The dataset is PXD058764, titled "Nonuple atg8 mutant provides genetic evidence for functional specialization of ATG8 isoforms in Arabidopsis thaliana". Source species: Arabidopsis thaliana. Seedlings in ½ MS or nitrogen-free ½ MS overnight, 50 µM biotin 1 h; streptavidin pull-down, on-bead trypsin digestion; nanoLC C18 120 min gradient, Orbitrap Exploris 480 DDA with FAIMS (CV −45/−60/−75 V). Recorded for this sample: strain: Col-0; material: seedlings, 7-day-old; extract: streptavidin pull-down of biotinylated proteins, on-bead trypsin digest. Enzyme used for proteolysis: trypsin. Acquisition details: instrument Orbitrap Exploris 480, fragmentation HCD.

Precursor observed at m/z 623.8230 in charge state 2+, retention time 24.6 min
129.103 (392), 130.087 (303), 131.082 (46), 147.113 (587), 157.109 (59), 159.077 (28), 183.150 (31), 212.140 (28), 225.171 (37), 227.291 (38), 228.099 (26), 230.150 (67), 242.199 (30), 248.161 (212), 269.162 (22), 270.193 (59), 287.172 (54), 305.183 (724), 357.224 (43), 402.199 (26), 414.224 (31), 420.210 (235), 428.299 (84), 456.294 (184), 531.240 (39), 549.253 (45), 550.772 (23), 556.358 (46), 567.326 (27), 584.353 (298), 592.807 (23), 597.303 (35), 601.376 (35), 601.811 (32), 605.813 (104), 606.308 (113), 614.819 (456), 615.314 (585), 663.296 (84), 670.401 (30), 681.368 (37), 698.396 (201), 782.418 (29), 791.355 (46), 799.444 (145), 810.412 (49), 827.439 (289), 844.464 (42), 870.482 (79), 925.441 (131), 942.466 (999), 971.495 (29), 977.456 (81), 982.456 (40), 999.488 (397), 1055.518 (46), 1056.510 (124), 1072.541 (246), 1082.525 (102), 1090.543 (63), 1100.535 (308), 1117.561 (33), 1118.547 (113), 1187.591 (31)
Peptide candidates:
1) RISVQNEDGTK [0.99]
Molecular formula: C50H87N17O20
Explained intensity: 88%
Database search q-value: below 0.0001
Measured neutral mass: 1245.631 Da
Order not shown by the fragments: none
Explained peaks:
129.103 392 y1-18
130.087 303 y1-17
131.082 46 GT-28 internal
147.113 587 y1
157.109 59 ?
159.077 28 GT internal
183.150 31 ?
212.140 28 ?
225.171 37 ?
227.291 38 ?
228.099 26 ?
230.150 67 y2-18
242.199 30 a2
248.161 212 y2
269.162 22 ?
270.193 59 b2
287.172 54 y3-18
305.183 724 y3
357.224 43 b3
402.199 26 y4-18
414.224 31 b7^2
420.210 235 y4
428.299 84 a4
456.294 184 b4
531.240 39 y5-18
549.253 45 y5
550.772 23 b10^2
556.358 46 a5
567.326 27 b5-17
584.353 298 b5
592.807 23 ?
597.303 35 ?
601.376 35 ?
601.811 32 ?
605.813 104 ?
606.308 113 ?
614.819 456 prec-18^2
615.314 585 prec-17^2
663.296 84 y6
670.401 30 a6
681.368 37 b6-17
698.396 201 b6
782.418 29 ?
791.355 46 y7
799.444 145 a7
810.412 49 b7-17
827.439 289 b7
844.464 42 ?
870.482 79 ?
925.441 131 b8-17
942.466 999 b8
971.495 29 a9
977.456 81 y9
982.456 40 b9-17
999.488 397 b9
1055.518 46 ?
1056.510 124 ?
1072.541 246 a10
1082.525 102 b10-18
1090.543 63 y10
1100.535 308 b10
1117.561 33 ?
1118.547 113 ?
1187.591 31 ?